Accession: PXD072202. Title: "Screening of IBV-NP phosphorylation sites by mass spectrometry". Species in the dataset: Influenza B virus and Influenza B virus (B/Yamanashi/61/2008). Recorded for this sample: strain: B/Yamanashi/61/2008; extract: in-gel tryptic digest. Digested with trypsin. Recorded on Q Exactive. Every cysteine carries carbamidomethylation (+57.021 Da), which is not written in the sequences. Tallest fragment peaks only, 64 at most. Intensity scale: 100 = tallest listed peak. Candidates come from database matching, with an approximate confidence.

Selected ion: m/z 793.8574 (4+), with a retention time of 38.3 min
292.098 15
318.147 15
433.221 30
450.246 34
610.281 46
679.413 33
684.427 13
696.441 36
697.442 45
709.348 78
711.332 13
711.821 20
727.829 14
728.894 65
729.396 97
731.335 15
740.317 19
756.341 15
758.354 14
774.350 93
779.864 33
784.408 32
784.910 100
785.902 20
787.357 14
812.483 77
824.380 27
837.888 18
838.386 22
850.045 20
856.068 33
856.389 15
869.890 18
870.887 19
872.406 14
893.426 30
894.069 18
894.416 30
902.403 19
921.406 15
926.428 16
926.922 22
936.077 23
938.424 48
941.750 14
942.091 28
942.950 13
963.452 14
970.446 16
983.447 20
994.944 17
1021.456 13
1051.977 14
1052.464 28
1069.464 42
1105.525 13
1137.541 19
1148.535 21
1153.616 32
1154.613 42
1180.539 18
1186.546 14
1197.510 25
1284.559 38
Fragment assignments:
int M(ox)GS: 292.098
int M(ox)IG: 318.147
y3-NH3: 433.221
y3: 450.246
y4: 610.281
y5: 709.348
y19³⁺: 758.354
y20³⁺: 787.357
y6: 824.380
y14²⁺: 869.890
y7-NH3: 921.406
y15²⁺: 926.428
y15²⁺ 13C: 926.922
y7: 938.424
y25³⁺: 941.750
y25³⁺ 13C: 942.091
y16²⁺: 994.944
y17²⁺: 1051.977
b20²⁺: 1052.464
y8: 1069.464
y20²⁺: 1180.539
y9: 1197.510
y10: 1284.559
Suggested sequence: TTM(ox)GSDGFSGLNHIM(ox)IGHSQMNDVCFQR - confident
Modifications: oxidation on M3 and oxidation on M15; Molecular formula: C130H202N40O45S4; Error: +11.8 ppm; Intensity explained: 34%; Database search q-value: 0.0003; Neutral mass: 3171.400 Da; Order not fixed by the main ion series: T1-M3, G4-F8, G10-L11, M15-H18, F26-R28